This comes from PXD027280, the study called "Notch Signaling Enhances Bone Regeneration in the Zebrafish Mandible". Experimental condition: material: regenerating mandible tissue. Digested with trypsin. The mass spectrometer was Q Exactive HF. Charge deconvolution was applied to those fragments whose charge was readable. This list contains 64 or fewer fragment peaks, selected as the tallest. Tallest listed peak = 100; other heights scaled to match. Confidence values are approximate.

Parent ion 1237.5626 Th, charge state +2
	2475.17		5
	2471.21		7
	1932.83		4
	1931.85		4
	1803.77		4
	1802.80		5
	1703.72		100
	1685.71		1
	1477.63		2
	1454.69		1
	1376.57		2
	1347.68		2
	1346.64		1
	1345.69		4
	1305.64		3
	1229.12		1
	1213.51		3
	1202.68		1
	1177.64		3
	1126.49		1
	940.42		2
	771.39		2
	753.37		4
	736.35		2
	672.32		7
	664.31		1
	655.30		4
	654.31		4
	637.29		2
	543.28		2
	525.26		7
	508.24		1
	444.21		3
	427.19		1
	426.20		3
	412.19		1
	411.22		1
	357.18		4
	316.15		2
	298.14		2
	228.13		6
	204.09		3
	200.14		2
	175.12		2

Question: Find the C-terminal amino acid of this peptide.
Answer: R, arginine.

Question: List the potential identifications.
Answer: NLESVEVPETYSGEFEC(cam)ELSR, probability 90%

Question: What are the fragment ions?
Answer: 175.12 (y1) | 664.31 (y5) | 940.42 (y7) | 1126.49 (y9) | 1213.51 (y10) | 1376.57 (y11) | 1477.63 (y12) | 1703.72 (y14) | 1802.80 (y15) | 1931.85 (y16) | 228.13 (b2) | 357.18 (b3) | 444.21 (b4) | 543.28 (b5) | 672.32 (b6) | 771.39 (b7) | 1685.71 (y14-18) | 426.20 (b4-18) | 427.19 (b4-17) | 525.26 (b5-18) | 654.31 (b6-18) | 655.30 (b6-17) | 753.37 (b7-18) | 200.14 (a2) | 298.14 (ESV-18 internal) | 316.15 (ESV internal)